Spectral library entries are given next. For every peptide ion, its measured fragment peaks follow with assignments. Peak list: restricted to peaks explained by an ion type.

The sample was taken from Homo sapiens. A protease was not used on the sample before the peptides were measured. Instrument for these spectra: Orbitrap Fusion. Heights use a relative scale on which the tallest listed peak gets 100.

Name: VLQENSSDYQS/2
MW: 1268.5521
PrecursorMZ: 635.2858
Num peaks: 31
101.071 19 Imm-Q
106.049 7 y1
136.076 80 Imm-Y
185.165 15 a2
213.160 9 b2
216.098 16 y2-H2O
217.082 11 y2-NH3
234.108 17 y2
242.149 5 internal-LQ
258.108 8 internal-QE
292.129 16 internal-YQ
341.218 17 b3
380.147 8 y3-NH3
397.170 5 y3
470.260 10 b4
494.187 7 y4-H2O
581.220 7 y5-H2O
584.304 16 b5
671.338 12 b6
686.263 8 y6
758.370 5 b7
800.303 5 y7
855.385 7 b8-H2O
856.373 9 b8-NH3
873.395 100 b8
929.341 5 y8
1019.433 7 b9-NH3
1036.456 90 b9
1147.493 39 b10-NH3
1164.518 88 b10
1269.561 91 precursor
How sure: 0.99